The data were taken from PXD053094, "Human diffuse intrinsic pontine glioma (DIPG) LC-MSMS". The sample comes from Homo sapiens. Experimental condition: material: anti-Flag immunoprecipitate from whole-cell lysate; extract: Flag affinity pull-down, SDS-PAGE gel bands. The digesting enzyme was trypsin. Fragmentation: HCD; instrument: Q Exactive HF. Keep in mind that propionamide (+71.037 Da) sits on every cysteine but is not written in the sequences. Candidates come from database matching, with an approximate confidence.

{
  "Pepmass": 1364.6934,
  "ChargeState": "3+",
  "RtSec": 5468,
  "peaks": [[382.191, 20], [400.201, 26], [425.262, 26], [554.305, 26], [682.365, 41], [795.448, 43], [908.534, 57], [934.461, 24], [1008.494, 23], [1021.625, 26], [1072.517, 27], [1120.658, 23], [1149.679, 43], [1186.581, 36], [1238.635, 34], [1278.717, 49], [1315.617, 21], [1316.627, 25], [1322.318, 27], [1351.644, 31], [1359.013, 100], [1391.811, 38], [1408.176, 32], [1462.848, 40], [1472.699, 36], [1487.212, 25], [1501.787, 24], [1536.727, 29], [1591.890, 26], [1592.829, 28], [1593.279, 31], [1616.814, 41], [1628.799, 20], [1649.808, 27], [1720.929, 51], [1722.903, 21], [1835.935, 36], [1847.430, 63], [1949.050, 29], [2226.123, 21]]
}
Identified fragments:
* 382.191 = b3-H2O
* 400.201 = b3
* 425.262 = y3
* 554.305 = y4
* 682.365 = y5
* 795.448 = y6
* 908.534 = y7
* 934.461 = b16 2+
* 1021.625 = y8
* 1072.517 = b18 2+
* 1120.658 = b10
* 1149.679 = y9
* 1186.581 = b20 2+
* 1238.635 = y20 2+
* 1278.717 = y10
* 1315.617 = b22 2+
* 1359.013 = prec-NH3 3+
* 1391.811 = y11
* 1462.848 = y12
* 1501.787 = b13
* 1591.890 = y13
* 1616.814 = b14
* 1720.929 = y14
* 1835.935 = y15
* 1949.050 = y16
Shortlist:
#1 KPCPVQIVLAHEDDHNFELDEEALEQILLQEHIR	99%
Chemical formula: C180H283N49O58S
Monoisotopic mass: 4091.0422 Da
Share of listed intensity explained: 67%
Species: Homo sapiens
Order not shown by the fragments: K1-C3, P4-A10, H11-D13, H15-N16, F17-E18, H32-R34